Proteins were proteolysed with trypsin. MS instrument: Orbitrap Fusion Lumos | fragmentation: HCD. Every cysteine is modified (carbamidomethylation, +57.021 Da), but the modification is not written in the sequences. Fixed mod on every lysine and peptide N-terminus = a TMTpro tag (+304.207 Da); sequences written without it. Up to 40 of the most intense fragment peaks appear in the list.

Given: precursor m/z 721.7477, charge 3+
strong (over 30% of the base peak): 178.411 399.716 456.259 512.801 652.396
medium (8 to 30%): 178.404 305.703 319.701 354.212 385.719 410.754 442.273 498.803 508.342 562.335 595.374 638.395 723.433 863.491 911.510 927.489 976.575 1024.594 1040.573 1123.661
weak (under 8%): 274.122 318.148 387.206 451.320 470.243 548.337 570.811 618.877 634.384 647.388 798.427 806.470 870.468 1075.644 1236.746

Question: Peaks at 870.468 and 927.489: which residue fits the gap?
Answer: Gap 57.021: glycine (G), residue mass 57.021.

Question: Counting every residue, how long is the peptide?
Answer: 15 residues in total.

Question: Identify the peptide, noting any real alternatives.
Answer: HPVCLLVLGM(+15.99)AGSGK (0.99)

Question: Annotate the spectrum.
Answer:
- b5(2+), 456.259
- b6(2+), 512.801
- b4(2+), 399.716
- y4, 652.396
- b7(2+), 562.335
- y7-CH4SO, 863.491
- b1, 442.273
- y5, 723.433
- y2, 508.342
- y3, 595.374
- y7, 927.489
- b6, 1024.594
- b3, 638.395
- b7, 1123.661
- y8-CH4SO, 976.575
- b3(2+), 319.701
- y8, 1040.573
- b5, 911.510
- y1, 451.320
- b9(2+), 647.388
- y6-CH4SO, 806.470
- b8(2+), 618.877
- internal-CLL, 387.206
- b4, 798.427
- b8, 1236.746
- y6, 870.468
- internal-LGM(+15.99), 318.148
- y4-H2O, 634.384
- internal-PVCL, 470.243
- internal-CL, 274.122
- y9-CH4SO, 1075.644